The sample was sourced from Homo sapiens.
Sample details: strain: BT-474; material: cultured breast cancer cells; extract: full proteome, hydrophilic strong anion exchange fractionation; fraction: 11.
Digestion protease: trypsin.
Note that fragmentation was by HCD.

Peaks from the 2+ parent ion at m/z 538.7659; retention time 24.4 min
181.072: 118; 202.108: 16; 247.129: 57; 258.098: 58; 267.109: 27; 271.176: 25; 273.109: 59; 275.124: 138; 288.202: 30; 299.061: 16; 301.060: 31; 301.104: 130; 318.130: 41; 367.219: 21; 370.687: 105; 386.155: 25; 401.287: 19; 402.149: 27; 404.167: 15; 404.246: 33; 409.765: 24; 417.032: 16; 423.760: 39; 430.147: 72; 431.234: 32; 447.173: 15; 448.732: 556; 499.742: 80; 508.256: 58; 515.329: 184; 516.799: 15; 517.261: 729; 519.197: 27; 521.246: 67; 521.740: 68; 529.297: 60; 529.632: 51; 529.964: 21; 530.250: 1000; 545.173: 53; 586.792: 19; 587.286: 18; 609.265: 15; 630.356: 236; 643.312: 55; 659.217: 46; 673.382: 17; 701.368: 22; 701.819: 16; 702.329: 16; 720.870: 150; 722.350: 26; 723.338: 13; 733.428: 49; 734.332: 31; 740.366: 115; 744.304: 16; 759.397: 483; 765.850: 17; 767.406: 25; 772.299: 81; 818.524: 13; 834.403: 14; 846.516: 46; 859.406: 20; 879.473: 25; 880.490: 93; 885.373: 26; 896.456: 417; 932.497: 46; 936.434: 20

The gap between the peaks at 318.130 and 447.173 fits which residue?
The observed gap, 129.043, agrees with the residue mass of glutamate (E), 129.043.

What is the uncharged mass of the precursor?
1075.517 Da, the result of (m/z minus 1.00728) times 2.

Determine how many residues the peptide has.
8 amino acid residues.

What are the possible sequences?
[Carbamyl]-HHEDNLLR
Certainty: very high

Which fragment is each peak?
181.072 (b(1)); 267.109 (internal HE); 271.176 (y(2)-NH3); 288.202 (y(2)); 318.130 (b(2)); 401.287 (y(3)); 447.173 (b(3)); 448.732 (y(7)++); 515.329 (y(4)); 530.250 (prec-NH3++); 630.356 (y(5)); 659.217 (b(5)-NH3); 759.397 (y(6)); 772.299 (b(6)-NH3); 896.456 (y(7))

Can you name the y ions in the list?
y2, y3, y4, y5, y6 and y7.

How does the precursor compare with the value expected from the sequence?
m/z calculated: 538.7652. Resulting error: +1.2 ppm.

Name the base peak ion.
That's prec-NH3++ at m/z 530.250, in other words the whole peptide after loss of ammonia.